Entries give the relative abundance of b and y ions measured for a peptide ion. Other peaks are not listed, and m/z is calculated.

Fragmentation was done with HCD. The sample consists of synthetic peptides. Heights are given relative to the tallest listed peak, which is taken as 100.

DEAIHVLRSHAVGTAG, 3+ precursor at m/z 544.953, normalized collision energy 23
147.076 57 y2
245.077 42 b2
248.124 6 y3
305.146 5 y4
316.114 19 b3
511.275 4 b9++
534.301 6 y11++
579.804 6 b10++
602.831 23 y12++
615.323 26 b11++
659.373 17 y13++
664.857 38 b12++
693.368 40 b13++
694.891 39 y14++
743.892 100 b14++
759.413 8 y15++
779.410 17 b15++

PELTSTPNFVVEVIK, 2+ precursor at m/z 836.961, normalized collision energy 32
147.113 10 y1
227.103 100 b2
260.197 10 y2
340.187 39 b3
359.265 6 y3
441.234 15 b4
488.308 12 y4
522.808 3 y9++
528.266 3 b5
587.376 12 y5
629.314 3 b6
833.513 2 y7
840.410 3 b8
987.478 4 b9
1044.609 44 y9
1086.547 3 b10
1145.656 11 y10
1232.688 16 y11
1333.736 19 y12
1446.820 10 y13

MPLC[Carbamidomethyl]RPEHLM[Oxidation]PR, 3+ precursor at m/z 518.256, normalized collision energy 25
175.119 1 y1
229.101 3 b2
272.172 1 y2
329.662 1 b5++
335.179 1 y5++
342.185 3 b3
419.207 1 y3
442.710 1 b7++
448.226 1 y7++
511.239 2 b8++
526.277 2 y8++
532.291 2 y4
567.781 1 b9++
606.292 14 y9++
662.834 33 y10++
669.350 1 y5
711.361 100 y11++
895.445 1 y7

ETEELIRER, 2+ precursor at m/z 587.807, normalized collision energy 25
175.119 45 y1
231.098 6 b2
304.162 11 y2
343.719 21 y5++
360.140 4 b3
408.240 46 y6++
460.263 6 y3
472.762 12 y7++
489.183 7 b4
523.285 100 y8++
573.347 4 y4
602.267 5 b5
686.431 5 y5
871.452 6 b7
944.516 2 y7
1000.495 31 b8

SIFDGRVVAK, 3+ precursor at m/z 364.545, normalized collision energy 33
147.113 87 y1
201.123 30 b2
218.150 55 y2
315.208 58 y6++
317.218 9 y3
372.722 20 y7++
416.287 5 y4
437.743 3 b8++
446.256 65 y8++
502.798 2 y9++
572.388 2 y5
629.409 64 y6
744.436 100 y7
891.505 7 y8

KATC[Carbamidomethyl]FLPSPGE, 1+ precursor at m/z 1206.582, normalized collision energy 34
200.139 5 b2
205.082 1 y2
301.187 7 b3
302.135 57 y3
389.167 10 y4
461.218 6 b4
486.219 29 y5
599.304 12 y6
608.286 25 b5
721.370 100 b6
818.423 8 b7
905.455 24 b8
1059.529 2 b10